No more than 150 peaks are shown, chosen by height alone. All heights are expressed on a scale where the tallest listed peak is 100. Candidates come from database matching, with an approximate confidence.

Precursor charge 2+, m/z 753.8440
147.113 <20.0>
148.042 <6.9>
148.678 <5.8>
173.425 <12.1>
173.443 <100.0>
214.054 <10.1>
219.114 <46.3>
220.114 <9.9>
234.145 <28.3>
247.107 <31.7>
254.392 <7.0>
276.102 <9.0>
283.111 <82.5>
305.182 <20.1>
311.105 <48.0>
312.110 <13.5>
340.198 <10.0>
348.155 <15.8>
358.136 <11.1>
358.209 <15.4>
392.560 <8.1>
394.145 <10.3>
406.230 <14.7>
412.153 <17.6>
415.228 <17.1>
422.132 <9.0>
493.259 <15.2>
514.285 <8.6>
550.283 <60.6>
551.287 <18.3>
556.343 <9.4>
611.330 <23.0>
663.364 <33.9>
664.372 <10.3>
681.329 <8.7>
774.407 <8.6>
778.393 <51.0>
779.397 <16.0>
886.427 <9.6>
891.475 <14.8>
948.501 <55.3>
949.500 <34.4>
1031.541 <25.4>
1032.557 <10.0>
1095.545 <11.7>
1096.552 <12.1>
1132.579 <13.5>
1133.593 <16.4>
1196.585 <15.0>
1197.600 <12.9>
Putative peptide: M(ox)YTM(ox)GLDIGSTASK, 0.99
Modified residues: oxidation on M1 and oxidation on M4
Molecular formula: C62H103N15O24S2
Precursor mass error: -0.5 ppm
Explained intensity: 64%
Bond coverage: 12 of 13
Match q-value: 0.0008
Protein match: 2-hydroxyisocaproyl-CoA dehydratase activator (hadI, Q5U925)
Residues: 1-14
Species: Clostridioides difficile
Neutral mass: 1505.673 Da
Residues whose order the peaks leave open: M1-Y2
Ion assignments: 147.113 y1, 234.145 y2, 247.107 b2-CH4SO, 283.111 a2, 305.182 y3, 311.105 b2, 312.110 b2 M+1, 348.155 b3-CH4SO, 394.145 b3-H2O, 406.230 y4, 412.153 b3, 493.259 y5, 550.283 y6, 551.287 y6 M+1, 663.364 y7, 664.372 y7 M+1, 778.393 y8, 779.397 y8 M+1, 891.475 y9, 948.501 y10, 949.500 y10 M+1, 1031.541 y11-CH4SO, 1095.545 y11, 1096.552 y11 M+1, 1132.579 y12-CH4SO, 1196.585 y12

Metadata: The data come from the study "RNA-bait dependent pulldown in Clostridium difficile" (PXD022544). The material is from Clostridioides difficile 630. Recorded for this sample: strain: 630; material: cell lysate; extract: RNA-bait pull-down eluate (streptavidin beads). enzyme=trypsin. The measurements used Orbitrap Fusion as the mass spectrometer and HCD for fragmentation.